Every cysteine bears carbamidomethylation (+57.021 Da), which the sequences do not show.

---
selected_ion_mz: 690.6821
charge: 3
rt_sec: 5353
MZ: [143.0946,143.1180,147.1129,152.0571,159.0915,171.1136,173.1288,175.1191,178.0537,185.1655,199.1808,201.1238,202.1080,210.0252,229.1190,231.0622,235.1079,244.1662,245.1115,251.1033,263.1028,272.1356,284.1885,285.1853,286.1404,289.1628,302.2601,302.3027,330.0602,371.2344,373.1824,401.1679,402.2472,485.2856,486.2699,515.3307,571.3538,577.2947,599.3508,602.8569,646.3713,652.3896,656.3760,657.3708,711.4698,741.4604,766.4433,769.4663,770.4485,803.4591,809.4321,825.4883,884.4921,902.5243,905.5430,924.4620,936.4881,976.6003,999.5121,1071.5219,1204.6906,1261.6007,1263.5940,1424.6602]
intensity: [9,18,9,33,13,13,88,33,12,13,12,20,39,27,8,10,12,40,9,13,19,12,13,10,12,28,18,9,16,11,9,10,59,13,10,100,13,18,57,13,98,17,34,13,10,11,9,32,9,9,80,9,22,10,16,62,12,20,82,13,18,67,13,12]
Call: TDRLIGLDDFDYMLLNR
Est. probability: 99%
Competing matches: none found
Modifications: none
Elemental formula: C91H144N24O29S
Mass error: -0.3 ppm
Explained intensity: 61%
Bonds covered: 14 of 16
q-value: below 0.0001
Protein: Uncharacterized protein (Esi_0148_0073, D8LFF8)
Protein positions: 19-35
Taxon: Ectocarpus siliculosus
Measured neutral mass: 2069.024 Da
Ion assignments:
143.12,int(IG-CO)
171.11,int(IG)
175.12,y1+
201.12,int(LD-CO)
229.12,int(LD)
231.06,int(DD)
235.11,int(DF-CO)
263.10,int(DF)
272.14,y2-NH3+
286.14,int(GLD)
289.16,y2+
373.18,b3+
401.17,int(GLDD)
402.25,y3+
486.27,b4+
515.33,y4+
571.35,a5+
599.35,b5+
646.37,y5+
656.38,b6+
741.46,a7+
769.47,b7+
809.43,y6+
884.49,b8+
924.46,y7+
999.51,b9+
1071.52,y8+
1261.60,b11+
1424.66,b12+

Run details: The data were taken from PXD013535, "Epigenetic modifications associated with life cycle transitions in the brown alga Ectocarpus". This sample is of Ectocarpus siliculosus origin. Sample details: strain: Ec32; material: histones from isolated nuclei; extract: acid-extracted histones, SDS-PAGE gel band, protease digest. The proteins underwent trypsin digestion. These are HCD spectra acquired on Q Exactive HF-X.